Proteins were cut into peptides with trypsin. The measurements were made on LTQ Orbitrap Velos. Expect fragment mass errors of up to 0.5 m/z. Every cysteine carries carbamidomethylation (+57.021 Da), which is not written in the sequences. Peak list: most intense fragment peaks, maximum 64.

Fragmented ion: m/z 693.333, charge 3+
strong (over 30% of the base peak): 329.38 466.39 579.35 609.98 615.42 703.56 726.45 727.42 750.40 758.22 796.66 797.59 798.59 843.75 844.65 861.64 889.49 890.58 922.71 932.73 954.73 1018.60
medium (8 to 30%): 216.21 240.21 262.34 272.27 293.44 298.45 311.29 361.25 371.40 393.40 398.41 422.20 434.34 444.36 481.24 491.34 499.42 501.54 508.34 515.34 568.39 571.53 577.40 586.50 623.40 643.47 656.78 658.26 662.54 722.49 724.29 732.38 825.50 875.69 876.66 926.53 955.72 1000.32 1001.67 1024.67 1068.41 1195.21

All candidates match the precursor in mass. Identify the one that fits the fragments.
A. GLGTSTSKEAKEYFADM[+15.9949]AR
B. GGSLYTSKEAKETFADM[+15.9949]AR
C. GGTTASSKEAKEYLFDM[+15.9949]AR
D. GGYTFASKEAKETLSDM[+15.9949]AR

A, GLGTSTSKEAKEYFADM[+15.9949]AR. Tally of matched b and y ions: 15 for A, 6 for B, 7 for C and 4 for D.

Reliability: very high, 99%
Fragment matches:
  311.29 b4-H2O+
  329.38 b4+
  393.40 y3+
  398.41 b5-H2O+
  491.34 y4-NH3+
  499.42 b6-H2O+
  508.34 y4+
  579.35 y5+
  586.50 b12-H2O++ or b7-H2O+
  726.45 y6+
  727.42 y6+ iso1
  750.40 b14++
  843.75 b16++
  861.64 b9+
  875.69 y15++
  889.49 y7+
  890.58 y7+ iso1
  932.73 b10+
  954.73 y17++
  1018.60 y8+